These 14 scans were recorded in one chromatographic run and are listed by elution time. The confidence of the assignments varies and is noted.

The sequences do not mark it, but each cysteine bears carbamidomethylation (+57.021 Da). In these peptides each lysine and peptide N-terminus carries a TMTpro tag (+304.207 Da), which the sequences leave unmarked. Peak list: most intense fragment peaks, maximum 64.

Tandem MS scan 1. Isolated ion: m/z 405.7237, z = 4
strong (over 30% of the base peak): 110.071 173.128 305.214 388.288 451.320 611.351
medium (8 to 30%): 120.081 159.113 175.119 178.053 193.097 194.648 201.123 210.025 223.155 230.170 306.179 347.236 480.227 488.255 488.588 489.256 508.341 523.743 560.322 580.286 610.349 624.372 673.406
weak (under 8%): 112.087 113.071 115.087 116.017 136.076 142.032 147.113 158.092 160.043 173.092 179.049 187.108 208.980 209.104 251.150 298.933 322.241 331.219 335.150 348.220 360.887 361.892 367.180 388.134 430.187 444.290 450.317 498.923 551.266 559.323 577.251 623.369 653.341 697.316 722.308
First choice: RLSPERQNCR
Estimated confidence: 0.90
Other possibilities: none found
Chemical formula: C59[13C]7H115N23[15N]2O20S | Explained intensity: 22% | Neutral mass: 1618.866 Da
Identified fragments: {"tag ion": 305.214, "y1+": 175.119, "y7++": 480.227, "y8++": 523.743, "y9++": 580.286, "imm R-NH3": 112.087, "b3++": 331.219, "y5++": 367.180, "y1-NH3+": 158.092, "y4+": 577.251, "y2+": 335.150}

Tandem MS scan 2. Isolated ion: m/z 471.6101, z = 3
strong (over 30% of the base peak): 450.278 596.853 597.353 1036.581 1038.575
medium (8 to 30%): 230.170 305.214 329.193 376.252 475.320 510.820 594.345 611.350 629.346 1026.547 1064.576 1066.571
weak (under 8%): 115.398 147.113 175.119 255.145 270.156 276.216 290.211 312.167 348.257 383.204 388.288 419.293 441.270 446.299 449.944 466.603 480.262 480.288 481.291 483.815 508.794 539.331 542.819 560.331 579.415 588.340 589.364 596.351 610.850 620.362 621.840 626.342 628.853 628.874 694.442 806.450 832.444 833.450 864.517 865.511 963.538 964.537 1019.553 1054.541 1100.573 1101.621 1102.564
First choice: M[Oxidation]AKEGPR
Estimated confidence: 0.90
Other possibilities: none found
Chemical formula: C48[13C]14H107N13[15N]4O17S | Explained intensity: 21% | Neutral mass: 1411.808 Da
Identified fragments: {"precursor-CH4SO+++": 450.278, "y3+": 329.193, "tag ion": 305.214, "b6-NH3++": 611.350, "y6++": 481.291, "b6-H2O++": 610.850, "y1+": 175.119, "y2-NH3+": 255.145, "y3-NH3+": 312.167, "b4++": 542.819}

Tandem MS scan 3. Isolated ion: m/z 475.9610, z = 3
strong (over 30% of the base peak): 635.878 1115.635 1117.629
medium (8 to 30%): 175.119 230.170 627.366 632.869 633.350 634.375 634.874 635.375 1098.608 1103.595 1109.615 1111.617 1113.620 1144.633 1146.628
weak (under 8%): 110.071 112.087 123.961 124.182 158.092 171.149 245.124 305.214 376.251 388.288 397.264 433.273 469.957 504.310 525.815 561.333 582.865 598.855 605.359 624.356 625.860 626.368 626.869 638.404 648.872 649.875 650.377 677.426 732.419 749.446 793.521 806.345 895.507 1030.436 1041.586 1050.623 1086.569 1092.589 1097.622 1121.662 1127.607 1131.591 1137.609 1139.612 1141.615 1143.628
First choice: AGAEVKSR
Estimated confidence: 0.90
Other possibilities: none found
Chemical formula: C49[13C]14H110N14[15N]4O18 | Explained intensity: 15% | Neutral mass: 1424.861 Da
Identified fragments: {"b4+": 633.350, "y1+": 175.119, "b3+": 504.310, "b6++": 582.865, "y7+": 1050.623, "y4++": 397.264, "tag ion": 305.214, "y3-NH3+": 677.426, "b1+": 376.251, "b5+": 732.419, "b2+": 433.273, "y1-NH3+": 158.092, "imm R-NH3": 112.087, "precursor-H2O+++": 469.957, "y7++": 525.815, "a4+": 605.359, "y4+": 793.521, "y2-NH3+": 245.124}

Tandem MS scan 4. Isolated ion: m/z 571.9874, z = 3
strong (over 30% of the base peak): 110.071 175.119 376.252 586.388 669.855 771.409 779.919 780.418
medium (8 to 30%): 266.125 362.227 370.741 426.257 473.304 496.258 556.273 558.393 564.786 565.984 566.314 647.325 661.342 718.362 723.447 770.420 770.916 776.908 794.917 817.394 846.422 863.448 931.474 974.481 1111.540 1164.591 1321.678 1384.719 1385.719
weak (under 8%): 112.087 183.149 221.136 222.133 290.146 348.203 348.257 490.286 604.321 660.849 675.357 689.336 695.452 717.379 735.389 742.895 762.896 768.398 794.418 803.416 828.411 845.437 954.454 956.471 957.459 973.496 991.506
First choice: APLHQQAAFRDR
Estimated confidence: 0.99
Other possibilities: none found
Chemical formula: C69[13C]7H121N23[15N]2O20 | Explained intensity: 65% | Neutral mass: 1712.940 Da
Identified fragments: {"imm H": 110.071, "y1+": 175.119, "b3+": 586.388, "b1+": 376.252, "y11++": 669.855, "y8-NH3+": 974.481, "y11-NH3++": 661.342, "y7-NH3+": 846.422, "a3+": 558.393, "b11++ M+1": 770.916, "y6-NH3+": 718.362, "precursor-NH3+++": 566.314, "b5++": 426.257, "y9-NH3++": 556.273, "y9++": 564.786, "b4++": 362.227, "y11-NH3+": 1321.678, "b11++": 770.420, "b4+": 723.447, "precursor-H2O+++": 565.984, "y9-NH3+": 1111.540, "internal HQ": 266.125, "b2+": 473.304, "y8++": 496.258, "y7+": 863.448, "y5-NH3+": 647.325, "internal PLHQQA": 675.357, "y11-H2O++": 660.849, "y6+": 735.389, "y2+": 290.146, "y8+": 991.506, "y8-H2O+": 973.496, "internal PLH": 348.203, "y7-H2O+": 845.437, "a1+": 348.257, "b6++": 490.286, "imm R-NH3": 112.087, "internal PLHQQ": 604.321, "y6-H2O+": 717.379, "a4+": 695.452}

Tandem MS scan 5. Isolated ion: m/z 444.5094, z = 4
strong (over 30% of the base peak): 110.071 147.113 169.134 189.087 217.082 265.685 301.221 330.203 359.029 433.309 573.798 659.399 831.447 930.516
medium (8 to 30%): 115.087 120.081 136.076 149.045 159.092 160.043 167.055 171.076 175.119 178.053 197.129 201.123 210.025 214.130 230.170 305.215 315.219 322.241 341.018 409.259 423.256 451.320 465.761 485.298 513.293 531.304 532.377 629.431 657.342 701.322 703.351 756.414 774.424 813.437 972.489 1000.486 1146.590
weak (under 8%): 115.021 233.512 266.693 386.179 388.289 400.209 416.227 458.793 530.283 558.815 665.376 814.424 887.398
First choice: LVQAEREAQASLR
Estimated confidence: 0.25
Other possibilities: something unlisted - 0.75
Neutral mass: 1774.008 Da
Identified fragments: {"y8+": 930.516, "tag ion": 305.215, "y1+": 175.119, "y8++": 465.761, "y7+": 774.424, "y7-H2O+": 756.414, "y9++": 530.283, "b9++": 665.376}

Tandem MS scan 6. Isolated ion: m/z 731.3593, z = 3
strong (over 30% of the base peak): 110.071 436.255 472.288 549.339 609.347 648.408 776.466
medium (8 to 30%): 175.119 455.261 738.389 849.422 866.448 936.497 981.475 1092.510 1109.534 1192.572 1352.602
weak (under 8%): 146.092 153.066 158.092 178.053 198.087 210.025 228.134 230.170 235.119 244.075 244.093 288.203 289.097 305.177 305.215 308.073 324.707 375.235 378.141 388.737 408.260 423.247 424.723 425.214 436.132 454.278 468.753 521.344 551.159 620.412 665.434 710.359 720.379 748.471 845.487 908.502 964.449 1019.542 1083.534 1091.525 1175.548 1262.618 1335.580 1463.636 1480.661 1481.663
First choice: MLVQCM[Oxidation]QDQEHPSIR
Estimated confidence: 0.99
Other possibilities: none found
Chemical formula: C84[13C]7H151N25[15N]2O29S3 | Explained intensity: 90% | Neutral mass: 2191.056 Da
Identified fragments: {"y4+": 472.288, "b2+": 549.339, "b3+": 648.408, "b4+": 776.466, "imm H": 110.071, "b1+": 436.255, "y5+": 609.347, "y7+": 866.448, "y8+": 981.475, "y1+": 175.119, "y9+": 1109.534, "y6+": 738.389, "y7-NH3+": 849.422, "b5+": 936.497, "y9-NH3+": 1092.510, "y10-CH4SO+": 1192.572, "y4-NH3+": 455.261, "y11-CH4SO+": 1352.602, "a3+": 620.412, "y3+": 375.235, "y5++": 305.177, "a1+": 408.260, "a2+": 521.344, "a4+": 748.471, "a5+": 908.502, "tag ion": 305.215, "y2+": 288.203, "y12-CH4SO+ M+1": 1481.663, "y4-H2O+": 454.278, "y12-CH4SO+": 1480.661, "b8-CH4SO+": 1262.618, "y8-NH3+": 964.449, "internal CM[Oxidation]": 308.073, "b6+": 1083.534, "y7-NH3++": 425.214, "y6-H2O+": 720.379, "y4-NH3++": 228.134, "internal QD": 244.093, "internal HP": 235.119, "y9-H2O+": 1091.525, "y1-NH3+": 158.092, "internal QCM[Oxidation]": 436.132, "internal CM[Oxidation]QD": 551.159, "y7-H2O++": 424.723, "internal QC": 289.097}

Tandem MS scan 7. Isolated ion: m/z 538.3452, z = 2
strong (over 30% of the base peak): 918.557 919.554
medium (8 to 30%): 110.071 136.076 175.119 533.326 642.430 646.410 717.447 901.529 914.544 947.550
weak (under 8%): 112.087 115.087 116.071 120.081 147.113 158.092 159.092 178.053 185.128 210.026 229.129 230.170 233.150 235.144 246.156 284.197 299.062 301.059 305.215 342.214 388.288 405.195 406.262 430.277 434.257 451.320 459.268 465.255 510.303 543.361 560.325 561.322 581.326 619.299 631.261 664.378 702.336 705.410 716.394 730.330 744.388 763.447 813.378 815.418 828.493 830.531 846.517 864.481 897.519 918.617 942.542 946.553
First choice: EVLALAR
Estimated confidence: 0.90
Other possibilities: none found
Chemical formula: C42[13C]7H87N11[15N]2O13 | Explained intensity: 25% | Neutral mass: 1074.676 Da
Identified fragments: {"y1+": 175.119, "b4+": 717.447, "b3+": 646.410, "y6+": 642.430, "b2+": 533.326, "b1+": 434.257, "b5+": 830.531, "tag ion": 305.215, "y2-NH3+": 229.129, "y1-NH3+": 158.092, "imm R-NH3": 112.087, "y5+": 543.361, "y4+": 430.277, "y3-NH3+": 342.214, "y2+": 246.156, "internal VLA": 284.197, "a1+": 406.262}

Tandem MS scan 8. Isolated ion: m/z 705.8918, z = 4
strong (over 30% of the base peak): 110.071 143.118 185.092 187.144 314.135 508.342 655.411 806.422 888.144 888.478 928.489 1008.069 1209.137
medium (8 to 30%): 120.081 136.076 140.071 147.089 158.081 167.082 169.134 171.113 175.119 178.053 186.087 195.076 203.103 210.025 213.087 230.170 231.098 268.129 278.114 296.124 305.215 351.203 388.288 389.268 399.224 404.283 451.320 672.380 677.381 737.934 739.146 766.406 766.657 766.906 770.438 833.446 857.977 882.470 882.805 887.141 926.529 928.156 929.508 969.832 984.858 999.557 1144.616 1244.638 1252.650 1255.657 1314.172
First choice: VEGSEPSVTYYRLEEVAKR
Estimated confidence: 0.90
Other possibilities: none found
Chemical formula: C113[13C]14H204N28[15N]4O39 | Explained intensity: 25% | Neutral mass: 2819.538 Da
Identified fragments: {"b5+": 806.422, "internal SEP": 314.135, "y14++": 1008.069, "y18++": 1209.137, "y14+++": 672.380, "y1+": 175.119, "imm Y": 136.076, "tag ion": 305.215, "internal SEP-H2O": 296.124, "y17++": 1144.616, "b4+": 677.381, "b1+": 404.283, "y4++": 389.268, "y14-NH3++": 999.557, "y11-NH3++": 857.977}

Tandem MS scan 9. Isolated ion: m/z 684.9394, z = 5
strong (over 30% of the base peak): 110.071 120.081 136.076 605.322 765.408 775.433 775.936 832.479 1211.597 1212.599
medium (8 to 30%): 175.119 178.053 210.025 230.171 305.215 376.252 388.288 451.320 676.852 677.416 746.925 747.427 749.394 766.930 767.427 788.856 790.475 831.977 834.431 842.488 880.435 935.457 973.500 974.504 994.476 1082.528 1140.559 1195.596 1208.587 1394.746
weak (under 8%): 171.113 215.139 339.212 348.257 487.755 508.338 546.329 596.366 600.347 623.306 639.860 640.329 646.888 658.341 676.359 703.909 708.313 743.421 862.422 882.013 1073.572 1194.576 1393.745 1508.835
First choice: HAMVVCQDTDDAYIPLNHMDPNQK
Estimated confidence: 0.90
Other possibilities: none found
Chemical formula: C134[13C]14H232N36[15N]4O46S3 | Explained intensity: 16% | Neutral mass: 3419.661 Da
Identified fragments: {"imm Y": 136.076, "imm H": 110.071, "y1+": 451.320, "y10++": 749.394, "b11++": 788.856, "tag ion": 305.215, "y4+": 790.475, "b5+": 842.488, "b8++": 623.306, "b4+": 743.421}

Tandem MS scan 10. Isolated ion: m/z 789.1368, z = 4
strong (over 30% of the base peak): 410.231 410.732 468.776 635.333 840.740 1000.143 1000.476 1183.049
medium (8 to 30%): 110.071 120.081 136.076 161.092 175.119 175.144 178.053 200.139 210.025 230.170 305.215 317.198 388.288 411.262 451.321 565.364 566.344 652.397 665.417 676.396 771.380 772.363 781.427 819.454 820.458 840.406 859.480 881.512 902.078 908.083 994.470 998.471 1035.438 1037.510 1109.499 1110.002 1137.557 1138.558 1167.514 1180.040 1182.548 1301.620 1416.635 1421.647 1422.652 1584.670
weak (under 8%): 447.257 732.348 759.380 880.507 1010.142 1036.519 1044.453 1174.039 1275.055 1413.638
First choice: TNDPVESSLRCFCMTDDRVDK
Estimated confidence: 0.90
Other possibilities: none found
Chemical formula: C118[13C]14H215N33[15N]4O45S3 | Explained intensity: 23% | Neutral mass: 3152.518 Da
Identified fragments: {"b3+": 635.333, "y5++": 468.776, "y1+": 451.321, "b16++ M+1": 1110.002, "y4++": 411.262, "tag ion": 305.215, "y18+++": 840.406, "imm F": 120.081, "y2+": 566.344, "b16++": 1109.499, "y3+": 665.417}

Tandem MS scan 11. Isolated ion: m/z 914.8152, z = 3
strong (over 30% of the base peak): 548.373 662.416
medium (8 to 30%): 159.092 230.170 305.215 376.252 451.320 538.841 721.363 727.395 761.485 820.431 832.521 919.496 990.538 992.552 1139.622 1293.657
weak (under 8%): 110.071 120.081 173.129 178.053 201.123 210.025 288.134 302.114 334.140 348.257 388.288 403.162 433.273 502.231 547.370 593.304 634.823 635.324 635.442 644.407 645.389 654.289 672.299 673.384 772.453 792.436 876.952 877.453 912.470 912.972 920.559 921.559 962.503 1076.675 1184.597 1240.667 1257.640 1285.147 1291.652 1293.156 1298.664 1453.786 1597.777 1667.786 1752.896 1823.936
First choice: AGCQVVAPSDMMDGRVEAIK
Estimated confidence: 0.99
Other possibilities: none found
Chemical formula: C103[13C]14H198N28[15N]4O36S3 | Explained intensity: 33% | Neutral mass: 2741.424 Da
Identified fragments: {"y1+": 451.320, "b5+": 820.431, "b6+": 919.496, "b7+": 990.538, "b4+": 721.363, "y7++": 538.841, "b1+": 376.252, "y10++": 727.395, "tag ion": 305.215, "y13+": 1752.896, "y7+": 1076.675, "y13++ M+1": 877.453, "y13++": 876.952, "y14++ M+1": 912.972, "y14++": 912.470, "a5+": 792.436, "b3+": 593.304, "y14+": 1823.936, "y3+": 635.442, "y10+": 1453.786, "a1+": 348.257, "b2+": 433.273}

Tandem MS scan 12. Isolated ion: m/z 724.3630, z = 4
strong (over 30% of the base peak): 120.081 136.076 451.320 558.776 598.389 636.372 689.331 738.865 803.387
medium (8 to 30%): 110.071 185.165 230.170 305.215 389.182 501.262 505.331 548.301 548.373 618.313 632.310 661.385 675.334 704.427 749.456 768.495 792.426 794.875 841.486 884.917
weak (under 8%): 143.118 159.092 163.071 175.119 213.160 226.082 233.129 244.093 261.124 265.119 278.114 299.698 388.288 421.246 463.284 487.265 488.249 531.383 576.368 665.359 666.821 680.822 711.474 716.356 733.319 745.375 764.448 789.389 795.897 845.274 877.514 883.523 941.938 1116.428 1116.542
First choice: GTLQHCDFNVEYNEDGLFK
Estimated confidence: 0.99
Other possibilities: none found
Chemical formula: C116[13C]14H194N28[15N]4O40S | Explained intensity: 72% | Neutral mass: 2893.423 Da
Identified fragments: {"y2+": 598.389, "b9++": 689.331, "y1+": 451.320, "imm Y": 136.076, "b11++": 803.387, "b10++": 738.865, "imm F": 120.081, "b7++": 558.776, "b4+": 704.427, "b8++": 632.310, "imm H": 110.071, "a3+": 548.373, "y4+": 768.495, "b5+": 841.486, "b11-NH3++": 794.875, "b6++": 501.262, "b12++": 884.917, "tag ion": 305.215, "b3+": 576.368, "y5+": 883.523, "internal YN": 278.114, "internal NE": 244.093, "y3+": 711.474, "internal NE-H2O": 226.082, "b5++": 421.246, "b13++": 941.938, "b9-NH3++": 680.822, "y2++": 299.698, "b7+": 1116.542, "b2+": 463.284}

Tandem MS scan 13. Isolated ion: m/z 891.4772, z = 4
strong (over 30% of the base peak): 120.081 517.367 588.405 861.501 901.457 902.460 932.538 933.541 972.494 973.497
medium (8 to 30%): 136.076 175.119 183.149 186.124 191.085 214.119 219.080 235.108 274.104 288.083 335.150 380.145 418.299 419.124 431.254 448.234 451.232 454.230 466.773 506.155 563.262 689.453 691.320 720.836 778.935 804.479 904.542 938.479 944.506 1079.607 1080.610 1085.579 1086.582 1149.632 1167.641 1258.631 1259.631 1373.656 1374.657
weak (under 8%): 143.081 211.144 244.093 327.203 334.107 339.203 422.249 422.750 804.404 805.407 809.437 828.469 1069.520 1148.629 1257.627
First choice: FLEDEMQNEILIQVPEKDAETPLPR
Estimated confidence: 0.90
Other possibilities: none found
Chemical formula: C146[13C]14H258N34[15N]4O50S | Explained intensity: 13% | Neutral mass: 3561.880 Da
Identified fragments: {"imm F": 120.081, "y11++": 778.935, "b5+": 938.479, "y1+": 175.119, "b6+": 1069.520, "b4+": 809.437, "y12++": 828.469}

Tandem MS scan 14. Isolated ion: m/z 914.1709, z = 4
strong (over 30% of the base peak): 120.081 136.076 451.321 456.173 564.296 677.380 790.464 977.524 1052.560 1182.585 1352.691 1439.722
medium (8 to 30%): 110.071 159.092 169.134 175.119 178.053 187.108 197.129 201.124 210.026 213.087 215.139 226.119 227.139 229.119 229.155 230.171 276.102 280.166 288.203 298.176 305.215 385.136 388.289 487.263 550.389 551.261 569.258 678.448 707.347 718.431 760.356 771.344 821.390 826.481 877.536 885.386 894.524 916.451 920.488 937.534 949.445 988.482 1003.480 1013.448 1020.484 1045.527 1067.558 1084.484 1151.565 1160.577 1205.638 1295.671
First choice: SGDLIFDPVTAFDSGEYYCQAQNGYGTAM[Oxidation]R
Estimated confidence: 0.90
Other possibilities: none found
Chemical formula: C153[13C]7H234N38[15N]2O54S2 | Explained intensity: 42% | Neutral mass: 3652.654 Da
Identified fragments: {"imm Y": 136.076, "b4+": 677.380, "imm F": 120.081, "b7+": 1052.560, "b5+": 790.464, "b3+": 564.296, "y1+": 175.119, "internal PVT-H2O": 280.166, "b6+": 937.534, "y5+": 551.261, "y8-CH4SO+": 821.390, "tag ion": 305.215, "y9+": 1013.448, "y8+": 885.386, "y10-CH4SO+": 1020.484, "y7+": 771.344, "y7-CH4SO+": 707.347, "y10+": 1084.484, "y5-CH4SO+": 487.263, "y9-CH4SO+": 949.445, "internal PVT": 298.176}

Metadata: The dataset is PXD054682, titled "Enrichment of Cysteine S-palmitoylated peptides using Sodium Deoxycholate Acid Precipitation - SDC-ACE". Species listed for the study: Acyrthosiphon pisum and Mus musculus. The study introduces SDC-ACE, an enrichment method for S-palmitoylated peptides based on their co-precipitation with sodium deoxycholate under acidic conditions. It is applied to mouse brain, to six mouse tissues compared by TMTpro labelling, and to brains of diabetic db/db mice versus wild type. Carbonate membrane enrichment, NEM blocking of free cysteines, Lys-C/trypsin digestion, TMTpro labelling, SDC acid precipitation, DTT de-palmitoylation and iodoacetamide alkylation, high-pH RP fractionation into 20 fractions; nanoLC C18, Orbitrap Exploris 480, HCD. Recorded for this sample: material: tissue membrane protein fraction (pooled TMT mix of six tissues); tmt channels: kidney, heart, brain, liver, brown adipose tissue, white adipose tissue (2 replicates each), tissue mixture; extract: SDC-ACE enriched de-palmitoylated peptides; method: TMTpro labelling, high pH RP fractionation, Orbitrap Exploris 480, HCD; fraction: high pH fraction 04. Proteins were subjected to digestion with trypsin. Spectra were acquired by HCD fragmentation.